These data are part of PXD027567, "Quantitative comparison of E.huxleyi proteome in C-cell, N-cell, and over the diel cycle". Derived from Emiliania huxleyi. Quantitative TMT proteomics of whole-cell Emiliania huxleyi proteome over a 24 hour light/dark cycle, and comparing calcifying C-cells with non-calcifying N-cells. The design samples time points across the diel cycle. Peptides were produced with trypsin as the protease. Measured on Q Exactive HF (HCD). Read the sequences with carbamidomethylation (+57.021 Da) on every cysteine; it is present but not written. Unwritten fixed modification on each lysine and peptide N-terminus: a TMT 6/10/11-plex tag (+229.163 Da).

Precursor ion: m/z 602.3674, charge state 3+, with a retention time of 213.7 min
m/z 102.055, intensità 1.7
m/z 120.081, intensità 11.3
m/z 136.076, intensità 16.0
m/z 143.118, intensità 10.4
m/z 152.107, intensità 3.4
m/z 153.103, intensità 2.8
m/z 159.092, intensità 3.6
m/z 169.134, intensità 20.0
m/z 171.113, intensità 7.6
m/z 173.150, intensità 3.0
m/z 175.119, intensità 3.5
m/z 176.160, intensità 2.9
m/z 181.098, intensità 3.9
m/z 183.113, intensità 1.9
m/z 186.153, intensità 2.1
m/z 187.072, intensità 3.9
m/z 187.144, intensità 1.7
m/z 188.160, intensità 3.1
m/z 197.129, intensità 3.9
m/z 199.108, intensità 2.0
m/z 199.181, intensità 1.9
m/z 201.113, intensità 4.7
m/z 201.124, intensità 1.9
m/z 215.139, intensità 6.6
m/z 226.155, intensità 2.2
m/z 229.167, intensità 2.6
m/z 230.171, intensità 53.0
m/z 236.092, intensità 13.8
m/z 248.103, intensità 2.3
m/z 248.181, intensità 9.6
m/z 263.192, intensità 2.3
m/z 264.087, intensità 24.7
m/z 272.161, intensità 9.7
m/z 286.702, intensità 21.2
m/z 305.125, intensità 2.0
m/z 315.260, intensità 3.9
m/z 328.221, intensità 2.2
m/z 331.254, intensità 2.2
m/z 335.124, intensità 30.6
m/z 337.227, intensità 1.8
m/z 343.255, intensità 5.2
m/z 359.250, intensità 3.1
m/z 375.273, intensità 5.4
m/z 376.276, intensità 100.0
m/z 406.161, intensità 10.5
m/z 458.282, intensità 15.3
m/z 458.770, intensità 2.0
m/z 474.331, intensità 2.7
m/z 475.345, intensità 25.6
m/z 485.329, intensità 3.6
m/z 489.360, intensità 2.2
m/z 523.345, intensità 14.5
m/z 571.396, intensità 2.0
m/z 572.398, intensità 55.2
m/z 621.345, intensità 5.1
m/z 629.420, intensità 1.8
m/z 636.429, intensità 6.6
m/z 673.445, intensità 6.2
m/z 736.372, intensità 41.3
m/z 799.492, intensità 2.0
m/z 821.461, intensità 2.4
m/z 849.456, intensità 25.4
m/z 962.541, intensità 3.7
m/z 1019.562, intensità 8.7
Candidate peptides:
1) LDYDLIGLTPVK	99%
Modified residues: only the fixed ones; Calculated mass: 1804.0752 Da; Error: +2.9 ppm; Intensity explained: 70%; Bonds covered: 11 of 11; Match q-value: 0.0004
What each peak is: 376.276 (y1), 572.398 (y3), 230.171 (whole tag), 736.372 (b4), 475.345 (y2), 849.456 (b5), 286.702 (y3^2), 169.134 (internal PV-CO), 136.076 (imm. Y), 458.282 (b2), 143.118 (internal IG-CO), 272.161 (internal GLT), 1019.562 (b7), 171.113 (internal IG), 215.139 (internal LT), 673.445 (y4), 343.255 (b1), 621.345 (b3), 315.260 (a1), 181.098 (internal TP-H2O), 197.129 (internal PV), 962.541 (b6), 359.250 (y1-NH3), 821.461 (a5), 328.221 (y4-H2O^2), 199.108 (internal TP), 337.227 (y4^2), 187.144 (internal LT-CO)